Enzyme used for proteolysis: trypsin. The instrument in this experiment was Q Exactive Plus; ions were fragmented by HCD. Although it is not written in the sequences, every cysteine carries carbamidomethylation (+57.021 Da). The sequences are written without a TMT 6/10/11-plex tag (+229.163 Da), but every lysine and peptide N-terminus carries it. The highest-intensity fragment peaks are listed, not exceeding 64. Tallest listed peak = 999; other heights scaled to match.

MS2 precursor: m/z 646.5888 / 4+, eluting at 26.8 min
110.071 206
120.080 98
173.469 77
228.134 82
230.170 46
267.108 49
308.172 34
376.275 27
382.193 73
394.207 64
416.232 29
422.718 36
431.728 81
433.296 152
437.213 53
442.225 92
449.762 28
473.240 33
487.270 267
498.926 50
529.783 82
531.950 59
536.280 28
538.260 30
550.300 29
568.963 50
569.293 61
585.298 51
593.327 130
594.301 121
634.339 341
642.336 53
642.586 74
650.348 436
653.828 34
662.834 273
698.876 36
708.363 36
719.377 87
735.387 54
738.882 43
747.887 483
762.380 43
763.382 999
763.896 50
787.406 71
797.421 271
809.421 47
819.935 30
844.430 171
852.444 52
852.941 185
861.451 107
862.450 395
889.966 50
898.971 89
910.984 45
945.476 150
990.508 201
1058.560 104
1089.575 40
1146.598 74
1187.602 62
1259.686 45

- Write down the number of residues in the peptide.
  20 residues.

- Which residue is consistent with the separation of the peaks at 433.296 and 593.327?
  Delta = 160.031; match: cysteine (C) with carbamidomethylation (residue mass 160.031).

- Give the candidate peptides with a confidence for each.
  DAAFEVQVGLHELTGHGCGK, almost certain

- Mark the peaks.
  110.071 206 imm. H
120.080 98 imm. F
173.469 77 n/a
228.134 82 int. VQ
230.170 46 tag ion
267.108 49 int. HE
308.172 34 int. GLH
376.275 27 y1
382.193 73 n/a
394.207 64 y5^2
416.232 29 b2
422.718 36 y6^2
431.728 81 n/a
433.296 152 y2
437.213 53 int. GLHE
442.225 92 y10^3
449.762 28 n/a
473.240 33 y7^2
487.270 267 b3
498.926 50 y12^3
529.783 82 y8^2
531.950 59 y13^3
536.280 28 n/a
538.260 30 n/a
550.300 29 n/a
568.963 50 n/a
569.293 61 n/a
585.298 51 y9-18^2
593.327 130 y3
594.301 121 y9^2
634.339 341 b4
642.336 53 parent-17^4
642.586 74 parent-17^4 13C
650.348 436 y4
653.828 34 y10-18^2
662.834 273 y10^2
698.876 36 b11^2
708.363 36 n/a
719.377 87 y11^2
735.387 54 a5
738.882 43 y12-18^2
747.887 483 y12^2
762.380 43 n/a
763.382 999 b5
763.896 50 n/a
787.406 71 y5
797.421 271 y13^2
809.421 47 n/a
819.935 30 b13^2
844.430 171 y6
852.444 52 y14-18^2
852.941 185 y14-17^2
861.451 107 y14^2
862.450 395 b6
889.966 50 b15-18^2
898.971 89 b15^2
910.984 45 y15^2
945.476 150 y7
990.508 201 b7
1058.560 104 y8
1089.575 40 b8
1146.598 74 b9
1187.602 62 y9
1259.686 45 b10

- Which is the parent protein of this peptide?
  Dipeptidyl peptidase 3 (CTHT_0009590, G0S0D1, Chaetomium thermophilum), residues 437 to 456.